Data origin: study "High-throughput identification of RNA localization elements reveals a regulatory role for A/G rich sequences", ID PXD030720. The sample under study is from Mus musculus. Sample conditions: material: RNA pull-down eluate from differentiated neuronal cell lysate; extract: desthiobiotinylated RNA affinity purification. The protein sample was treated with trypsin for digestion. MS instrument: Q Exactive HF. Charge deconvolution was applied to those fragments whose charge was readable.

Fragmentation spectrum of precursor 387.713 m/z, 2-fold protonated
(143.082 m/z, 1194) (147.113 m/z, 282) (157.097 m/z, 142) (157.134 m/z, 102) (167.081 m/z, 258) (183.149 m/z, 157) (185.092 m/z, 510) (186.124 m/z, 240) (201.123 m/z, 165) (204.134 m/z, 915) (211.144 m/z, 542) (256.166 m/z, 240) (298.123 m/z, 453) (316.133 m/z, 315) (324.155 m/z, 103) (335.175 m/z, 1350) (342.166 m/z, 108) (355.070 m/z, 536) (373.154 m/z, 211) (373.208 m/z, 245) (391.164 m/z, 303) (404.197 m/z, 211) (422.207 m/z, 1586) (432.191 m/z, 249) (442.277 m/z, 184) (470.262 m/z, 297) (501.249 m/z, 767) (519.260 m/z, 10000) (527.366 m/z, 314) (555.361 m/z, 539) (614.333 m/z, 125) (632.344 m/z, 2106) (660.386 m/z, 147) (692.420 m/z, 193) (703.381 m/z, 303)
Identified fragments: 147.113 -> y1 +K, 204.134 -> y2 +G, 335.175 -> y3 +M, 422.207 -> y4 +S, 519.260 -> y5 +P, 632.344 -> y6 +L, 703.381 -> y7 +A, 143.082 -> b2 +AA, 256.166 -> b3 +L, 186.124 -> y2-H2O, 404.197 -> y4-H2O, 501.249 -> y5-H2O, 614.333 -> y6-H2O, 157.097 -> internal-PS-CO, 167.081 -> internal-PS-H2O, 183.149 -> internal-LP-CO, 185.092 -> internal-PS, 211.144 -> internal-LP, 298.123 -> internal-PSM-H2O, 316.133 -> internal-PSM, 373.154 -> internal-PSMG
Best hit: AALPSMGK
Assignment confidence: 0.99
Other contenders: -
Modifications: none
Chemical formula: C33H59N9O10S
Calculated monoisotopic mass: 773.4106 Da
Intensity explained: 86%
Measured neutral mass: 773.411 Da